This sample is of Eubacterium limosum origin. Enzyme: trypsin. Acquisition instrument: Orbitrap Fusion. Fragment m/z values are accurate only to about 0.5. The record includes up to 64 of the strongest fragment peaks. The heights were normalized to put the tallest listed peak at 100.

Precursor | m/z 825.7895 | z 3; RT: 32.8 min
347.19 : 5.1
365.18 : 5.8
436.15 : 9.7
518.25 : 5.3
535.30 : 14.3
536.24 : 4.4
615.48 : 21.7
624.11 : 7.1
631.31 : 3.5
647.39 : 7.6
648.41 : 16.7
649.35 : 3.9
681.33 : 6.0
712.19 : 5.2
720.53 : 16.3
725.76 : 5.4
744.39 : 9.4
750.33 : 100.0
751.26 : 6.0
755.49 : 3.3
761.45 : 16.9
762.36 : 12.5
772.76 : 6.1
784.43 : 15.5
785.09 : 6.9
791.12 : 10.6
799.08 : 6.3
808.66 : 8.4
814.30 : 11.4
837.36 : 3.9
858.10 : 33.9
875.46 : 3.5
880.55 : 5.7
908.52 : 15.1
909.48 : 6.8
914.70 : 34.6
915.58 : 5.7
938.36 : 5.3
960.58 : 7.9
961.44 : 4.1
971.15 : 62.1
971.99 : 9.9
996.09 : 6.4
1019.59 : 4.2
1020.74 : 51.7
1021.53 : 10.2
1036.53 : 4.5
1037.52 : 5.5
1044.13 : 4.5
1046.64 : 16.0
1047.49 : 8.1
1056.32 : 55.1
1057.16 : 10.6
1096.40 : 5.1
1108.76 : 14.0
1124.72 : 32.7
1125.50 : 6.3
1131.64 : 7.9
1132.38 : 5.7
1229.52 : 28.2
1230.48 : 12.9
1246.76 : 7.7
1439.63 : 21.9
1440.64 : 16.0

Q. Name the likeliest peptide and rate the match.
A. NIHAVLIFKPLPEQLDEEEIK
How sure: 0.99

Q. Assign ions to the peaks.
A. 347.19 b3-H2O | 365.18 b3 | 436.15 b4 | 535.30 b5 | 536.24 b5 iso1 | 615.48 y10^2+ | 624.11 b11^2+ | 631.31 b6-NH3 | 647.39 y5 | 648.41 b6 | 649.35 b6 iso1 | 720.53 y12^2+ | 750.33 y19^3+ | 761.45 b7 | 762.36 y6 | 784.43 y13^2+ | 858.10 y14^2+ | 875.46 y7 | 880.55 a8 | 908.52 b8 | 909.48 b8 iso1 | 914.70 y15^2+ | 971.15 y16^2+ | 1019.59 b9-NH3 | 1020.74 y17^2+ | 1036.53 b9 | 1044.13 b18^2+ | 1056.32 y18^2+ | 1108.76 b19^2+ | 1124.72 y19^2+ | 1132.38 y9 | 1229.52 y10 | 1230.48 y10 iso1 | 1246.76 b11 | 1439.63 y12 | 1440.64 y12 iso1

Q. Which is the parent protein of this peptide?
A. Bifunctional protein FolD (folD, A0AAC9QSF5), residues 90 to 110.

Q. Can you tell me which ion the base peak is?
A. The ion y19^3+ accounts for m/z 750.33: the last 19 residues (HAVLIFKPLPEQLDEEEIK), charge 3+.